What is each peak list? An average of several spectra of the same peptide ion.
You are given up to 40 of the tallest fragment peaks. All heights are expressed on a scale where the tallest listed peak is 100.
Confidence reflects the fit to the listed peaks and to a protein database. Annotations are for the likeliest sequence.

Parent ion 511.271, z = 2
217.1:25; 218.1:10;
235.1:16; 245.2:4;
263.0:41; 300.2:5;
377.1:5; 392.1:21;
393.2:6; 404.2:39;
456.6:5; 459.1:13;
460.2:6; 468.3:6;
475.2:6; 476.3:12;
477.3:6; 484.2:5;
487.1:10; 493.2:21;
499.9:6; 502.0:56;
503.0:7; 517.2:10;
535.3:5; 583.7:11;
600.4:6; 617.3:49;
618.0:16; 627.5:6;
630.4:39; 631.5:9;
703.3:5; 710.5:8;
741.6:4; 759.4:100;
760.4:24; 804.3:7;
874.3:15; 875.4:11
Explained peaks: 218.1 (y2), 404.2 (y3), 517.2 (y4), 630.4 (y5), 759.4 (y6), 874.3 (y7), 263.0 (b2), 392.1 (b3), 804.3 (b6), 875.4 (b7), 487.1 (b4-H2O), 600.4 (b5-H2O), 235.1 (a2), 502.0 (precursor-H2O(2+)), 393.2 (b3 M+1), 631.5 (y5 M+1), 760.4 (y6 M+1)
Possible peptides:
  FDEILWAK (confidence 99%)
Mods: none
Formula: C50H72N10O13
Share of listed intensity explained: 64%
Bond coverage: 7 of 7
Taxon: Schizosaccharomyces pombe
Order taken from the database: none

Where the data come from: The sample comes from Schizosaccharomyces pombe. The fragments were produced by CID. Fragment tolerance: 0.5 m/z.